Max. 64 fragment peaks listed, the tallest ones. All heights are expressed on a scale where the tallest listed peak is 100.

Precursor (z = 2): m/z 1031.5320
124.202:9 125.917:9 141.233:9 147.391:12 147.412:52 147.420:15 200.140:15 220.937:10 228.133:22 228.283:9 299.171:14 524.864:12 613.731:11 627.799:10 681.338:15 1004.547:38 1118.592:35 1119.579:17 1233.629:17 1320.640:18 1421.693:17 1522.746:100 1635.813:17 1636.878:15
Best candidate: NLAQITTSDNPLLNQYTR
Estimated probability: 0.99
Runners-up: none in contention
Modified residues: none; Formula: C88H144N26O31; Calculated mass: 2061.0491 Da; Matched intensity: 62%; Cleavages seen: 10 of 17; Order not fixed by the main ion series: N1-L2, P11-L13, N14-R18
Assigned peaks:
a2+ 200.140
b2+ 228.133
b3+ 299.171
y5+ 681.338
y8+ 1004.547
y9+ 1118.592
y10+ 1233.629
y11+ 1320.640
y12+ 1421.693
y13+ 1522.746
y14+ 1635.813

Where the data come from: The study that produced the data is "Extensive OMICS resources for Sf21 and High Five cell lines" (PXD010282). Species in the dataset: Spodoptera frugiperda and Trichoplusia ni. The proteins underwent trypsin digestion. Fragment m/z values are singly charged equivalents where a charge could be assigned, and as recorded otherwise.